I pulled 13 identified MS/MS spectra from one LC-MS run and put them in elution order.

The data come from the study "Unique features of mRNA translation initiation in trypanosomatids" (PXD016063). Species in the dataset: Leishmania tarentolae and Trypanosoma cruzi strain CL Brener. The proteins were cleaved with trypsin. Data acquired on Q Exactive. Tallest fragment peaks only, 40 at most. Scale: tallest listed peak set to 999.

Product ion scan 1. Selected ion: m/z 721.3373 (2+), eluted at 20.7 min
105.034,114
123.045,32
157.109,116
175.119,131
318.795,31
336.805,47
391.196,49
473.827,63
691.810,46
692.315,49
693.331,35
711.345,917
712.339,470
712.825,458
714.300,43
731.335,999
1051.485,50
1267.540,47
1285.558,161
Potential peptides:
1) RPVENDPNESER [highly likely]
Share of listed intensity explained: 90%
Matched peaks:
157.109	y(1)-H2O
175.119	y(1)
391.196	y(3)
693.331	b(6)-H2O
711.345	b(6)
712.339	precursor-H2O++
712.825	precursor-NH3++
714.300	y(6)-NH3
731.335	y(6)
1051.485	b(9)
1267.540	b(11)
1285.558	y(11)

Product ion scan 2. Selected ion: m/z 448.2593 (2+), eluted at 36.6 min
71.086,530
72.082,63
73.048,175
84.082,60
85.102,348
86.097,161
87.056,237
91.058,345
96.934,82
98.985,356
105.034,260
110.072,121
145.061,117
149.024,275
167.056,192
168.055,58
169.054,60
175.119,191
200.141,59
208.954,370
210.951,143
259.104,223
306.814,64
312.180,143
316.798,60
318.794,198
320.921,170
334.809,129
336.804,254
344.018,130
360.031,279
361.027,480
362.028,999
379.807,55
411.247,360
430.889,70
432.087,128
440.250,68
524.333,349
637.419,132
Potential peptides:
1) SGNLLVHR [almost certain]
Share of listed intensity explained: 25%
Matched peaks:
72.082	V immonium
86.097	L/I immonium
87.056	N immonium
110.072	H immonium
145.061	b(2)
175.119	y(1)
259.104	b(3)
312.180	y(2)
411.247	y(3)
524.333	y(4)
637.419	y(5)

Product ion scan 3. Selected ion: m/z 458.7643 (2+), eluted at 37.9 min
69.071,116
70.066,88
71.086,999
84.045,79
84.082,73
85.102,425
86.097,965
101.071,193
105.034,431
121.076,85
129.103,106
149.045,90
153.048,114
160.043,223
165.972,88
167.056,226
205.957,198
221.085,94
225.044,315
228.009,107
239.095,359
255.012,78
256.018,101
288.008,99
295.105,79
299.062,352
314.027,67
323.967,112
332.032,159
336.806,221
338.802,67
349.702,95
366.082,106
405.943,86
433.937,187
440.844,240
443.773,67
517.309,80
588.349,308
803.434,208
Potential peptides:
1) ISQAQITR [highly likely]
Share of listed intensity explained: 24%
Protein: Poly [ADP-ribose] polymerase (Tc00.1047053510173.90, Q4DB33)
Species: Trypanosoma cruzi
Matched peaks:
84.045	Q-NH3 immonium
86.097	L/I immonium
101.071	Q immonium
349.702	y(6)-H2O++
517.309	y(4)
588.349	y(5)
803.434	y(7)

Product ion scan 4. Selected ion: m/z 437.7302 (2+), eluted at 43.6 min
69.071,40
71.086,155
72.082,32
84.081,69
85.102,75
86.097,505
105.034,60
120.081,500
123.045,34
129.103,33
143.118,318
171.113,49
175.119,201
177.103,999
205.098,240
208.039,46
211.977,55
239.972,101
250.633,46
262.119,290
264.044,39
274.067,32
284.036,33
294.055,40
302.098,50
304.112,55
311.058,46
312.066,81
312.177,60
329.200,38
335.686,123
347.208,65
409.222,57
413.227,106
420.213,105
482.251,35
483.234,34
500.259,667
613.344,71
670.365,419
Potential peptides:
1) GFGISTHR [almost certain]
Share of listed intensity explained: 79%
Matched peaks:
86.097	L/I immonium
120.081	F immonium
143.118	internal-GI-CO
171.113	internal-GI
175.119	y(1)
177.103	a(2)
205.098	b(2)
250.633	y(4)++
262.119	b(3)
312.177	y(2)
335.686	y(6)++
409.222	y(7)++
413.227	y(3)
482.251	y(4)-H2O
483.234	y(4)-NH3
500.259	y(4)
613.344	y(5)
670.365	y(6)

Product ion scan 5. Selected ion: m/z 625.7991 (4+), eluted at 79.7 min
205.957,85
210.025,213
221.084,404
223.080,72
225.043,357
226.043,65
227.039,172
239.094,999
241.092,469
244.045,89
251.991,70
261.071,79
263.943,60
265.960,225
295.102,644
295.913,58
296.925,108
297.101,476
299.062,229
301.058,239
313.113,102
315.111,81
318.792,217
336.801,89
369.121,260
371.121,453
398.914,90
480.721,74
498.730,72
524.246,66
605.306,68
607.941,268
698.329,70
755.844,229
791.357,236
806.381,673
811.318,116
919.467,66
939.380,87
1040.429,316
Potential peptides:
1) GRVYESNLADLNKTQGDDDAYR [highly likely]
Share of listed intensity explained: 22%
Matched peaks:
524.246	y(4)
605.306	b(5)
698.329	y(12)++
755.844	y(13)++
791.357	y(14)++
806.381	b(7)
811.318	y(7)
919.467	b(8)
939.380	y(8)
1040.429	y(9)

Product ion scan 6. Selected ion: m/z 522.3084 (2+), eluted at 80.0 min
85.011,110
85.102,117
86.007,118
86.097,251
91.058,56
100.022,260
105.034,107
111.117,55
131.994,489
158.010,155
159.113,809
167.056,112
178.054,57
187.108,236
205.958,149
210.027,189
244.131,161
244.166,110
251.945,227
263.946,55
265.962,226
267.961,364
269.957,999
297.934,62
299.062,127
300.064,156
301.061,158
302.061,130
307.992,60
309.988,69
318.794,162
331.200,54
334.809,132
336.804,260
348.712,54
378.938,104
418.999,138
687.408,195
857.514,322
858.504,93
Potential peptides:
1) SVGLTAALSPK [almost certain]
Share of listed intensity explained: 28%
Protein: Uncharacterized protein (Tc00.1047053508719.30, Q4D3G1)
Species: Trypanosoma cruzi
Matched peaks:
86.097	L/I immonium
159.113	a(2)
187.108	b(2)
244.131	b(3)
244.166	y(2)
331.200	y(3)
687.408	y(7)
857.514	y(9)

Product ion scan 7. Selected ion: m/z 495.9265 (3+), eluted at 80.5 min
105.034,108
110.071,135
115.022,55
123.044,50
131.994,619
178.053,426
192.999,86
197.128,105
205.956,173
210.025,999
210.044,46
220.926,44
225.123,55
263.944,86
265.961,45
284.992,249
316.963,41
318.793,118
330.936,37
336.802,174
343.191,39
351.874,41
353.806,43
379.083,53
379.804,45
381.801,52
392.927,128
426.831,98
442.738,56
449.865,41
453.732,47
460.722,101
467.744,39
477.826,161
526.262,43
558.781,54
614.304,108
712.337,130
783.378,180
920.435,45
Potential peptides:
1) QLQPVHAWYSTR [highly likely]
Share of listed intensity explained: 17%
Protein: Uncharacterized protein (Tc00.1047053511733.20, Q4D6R3)
Species: Trypanosoma cruzi
Matched peaks:
110.071	H immonium
225.123	b(2)-NH3
343.191	b(6)-H2O++
460.722	y(7)++
526.262	y(4)
558.781	y(9)++
614.304	y(10)-NH3++
712.337	y(5)
783.378	y(6)
920.435	y(7)

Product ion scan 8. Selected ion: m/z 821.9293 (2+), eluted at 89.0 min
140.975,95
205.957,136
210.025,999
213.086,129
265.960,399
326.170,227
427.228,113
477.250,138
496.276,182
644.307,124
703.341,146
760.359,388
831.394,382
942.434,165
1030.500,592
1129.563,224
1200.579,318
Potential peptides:
1) ETIVAVAQAGPEMQAK [highly likely]
Share of listed intensity explained: 54%
Matched peaks:
213.086	b(2)-H2O
326.170	b(3)-H2O
477.250	y(4)
496.276	b(5)-H2O
703.341	y(6)
760.359	y(7)
831.394	y(8)
942.434	y(9)-NH3
1030.500	y(10)
1129.563	y(11)

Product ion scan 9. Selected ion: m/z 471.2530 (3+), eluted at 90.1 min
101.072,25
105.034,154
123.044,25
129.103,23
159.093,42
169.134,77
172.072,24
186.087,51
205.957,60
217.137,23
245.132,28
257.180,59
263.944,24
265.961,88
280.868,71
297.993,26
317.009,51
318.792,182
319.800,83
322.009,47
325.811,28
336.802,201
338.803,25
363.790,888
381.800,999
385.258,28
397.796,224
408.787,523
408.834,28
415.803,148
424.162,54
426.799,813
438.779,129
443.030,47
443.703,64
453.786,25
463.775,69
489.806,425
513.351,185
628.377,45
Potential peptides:
1) GNQWGQLDPLRK [highly likely]
Share of listed intensity explained: 8%
Matched peaks:
101.072	Q immonium
129.103	y(1)-H2O
159.093	W immonium
172.072	b(2)
257.180	y(4)++
463.775	y(8)++
513.351	y(4)
628.377	y(5)

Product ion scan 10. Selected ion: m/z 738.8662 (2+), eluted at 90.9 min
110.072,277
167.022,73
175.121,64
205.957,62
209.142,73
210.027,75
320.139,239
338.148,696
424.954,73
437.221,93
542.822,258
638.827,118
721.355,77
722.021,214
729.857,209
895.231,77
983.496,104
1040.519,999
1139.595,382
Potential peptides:
1) EAHVGNEGFTFIR [highly likely]
Share of listed intensity explained: 76%
Protein: Uncharacterized protein (Tc00.1047053510313.20, Q4CLT8)
Species: Trypanosoma cruzi
Matched peaks:
110.072	H immonium
175.121	y(1)
320.139	b(3)-H2O
338.148	b(3)
437.221	b(4)
638.827	y(11)++
729.857	precursor-H2O++
983.496	y(8)
1040.519	y(9)
1139.595	y(10)

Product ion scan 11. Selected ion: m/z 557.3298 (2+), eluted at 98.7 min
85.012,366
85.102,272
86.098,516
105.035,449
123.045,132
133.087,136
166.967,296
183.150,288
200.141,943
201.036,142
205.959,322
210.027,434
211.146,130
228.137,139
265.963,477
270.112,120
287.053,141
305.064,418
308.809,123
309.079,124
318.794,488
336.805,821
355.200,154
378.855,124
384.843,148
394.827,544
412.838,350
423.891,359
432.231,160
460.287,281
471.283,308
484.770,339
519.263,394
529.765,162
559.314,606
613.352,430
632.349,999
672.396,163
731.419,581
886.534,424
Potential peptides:
1) NLTLLPDTVK [highly likely]
Share of listed intensity explained: 20%
Matched peaks:
86.098	L/I immonium
200.141	a(2)
228.137	b(2)
559.314	y(5)
672.396	y(6)
886.534	y(8)

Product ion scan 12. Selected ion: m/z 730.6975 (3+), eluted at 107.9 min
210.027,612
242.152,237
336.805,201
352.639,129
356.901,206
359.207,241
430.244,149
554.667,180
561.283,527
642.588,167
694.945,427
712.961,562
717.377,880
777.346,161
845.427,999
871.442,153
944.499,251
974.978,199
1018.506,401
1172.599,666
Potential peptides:
1) LQGGSDKQGFPMVQGVMAPSR [highly likely]
Share of listed intensity explained: 64%
Matched peaks:
242.152	b(2)
359.207	y(3)
430.244	y(4)
561.283	y(5)
717.377	y(7)
845.427	y(8)
871.442	b(9)
944.499	y(9)
974.978	y(19)++
1018.506	b(10)
1172.599	y(11)

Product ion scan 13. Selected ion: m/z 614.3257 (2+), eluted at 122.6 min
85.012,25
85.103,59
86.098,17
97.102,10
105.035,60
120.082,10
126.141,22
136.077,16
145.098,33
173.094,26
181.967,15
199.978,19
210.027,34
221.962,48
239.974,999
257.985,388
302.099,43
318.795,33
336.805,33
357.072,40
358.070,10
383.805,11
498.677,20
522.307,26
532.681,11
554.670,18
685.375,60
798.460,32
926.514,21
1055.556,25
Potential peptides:
1) TAEQLYSFLR [highly likely]
Share of listed intensity explained: 12%
Matched peaks:
86.098	L/I immonium
120.082	F immonium
136.077	Y immonium
145.098	a(2)
173.094	b(2)
522.307	y(4)
685.375	y(5)
798.460	y(6)
926.514	y(7)
1055.556	y(8)